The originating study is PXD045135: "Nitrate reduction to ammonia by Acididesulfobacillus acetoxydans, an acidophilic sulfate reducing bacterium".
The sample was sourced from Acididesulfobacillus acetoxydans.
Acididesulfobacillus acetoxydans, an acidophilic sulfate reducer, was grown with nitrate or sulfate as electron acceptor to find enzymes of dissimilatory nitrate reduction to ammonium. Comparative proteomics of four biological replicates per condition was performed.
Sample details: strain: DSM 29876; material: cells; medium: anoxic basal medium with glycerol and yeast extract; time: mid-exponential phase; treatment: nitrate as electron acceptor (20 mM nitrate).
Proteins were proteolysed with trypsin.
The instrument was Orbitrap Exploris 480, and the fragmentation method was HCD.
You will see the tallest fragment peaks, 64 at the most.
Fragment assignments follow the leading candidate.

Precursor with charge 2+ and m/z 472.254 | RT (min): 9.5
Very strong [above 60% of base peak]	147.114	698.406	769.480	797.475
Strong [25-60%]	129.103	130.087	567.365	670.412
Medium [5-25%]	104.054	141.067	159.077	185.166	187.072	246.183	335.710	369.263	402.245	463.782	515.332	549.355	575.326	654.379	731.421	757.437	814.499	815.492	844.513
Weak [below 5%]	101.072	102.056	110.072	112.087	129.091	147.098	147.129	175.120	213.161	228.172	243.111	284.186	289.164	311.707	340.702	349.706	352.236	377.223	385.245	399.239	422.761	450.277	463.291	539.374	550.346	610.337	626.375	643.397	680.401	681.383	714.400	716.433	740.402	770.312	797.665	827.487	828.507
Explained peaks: y1 at 175.120, y2 at 289.164, y3 at 402.245, y4 at 515.332, y5 at 643.397, y7 at 757.437, b2 at 187.072, y7-17 at 740.402, a2 at 159.077, Imm-Q at 101.072, Imm-E at 102.056, Imm-R-17 at 112.087
Peptide call: GEGGQLINR
Reliability: good
Alternatives: none found
Calculated mass: 942.4883 Da
Matched intensity: 10%
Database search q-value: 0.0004
Source protein: L-aspartate oxidase (DEACI_0555, A0A8S0WVX0)
Position in protein: 263-271
Species: Acididesulfobacillus acetoxydans
Order not fixed by the main ion series: G1-E2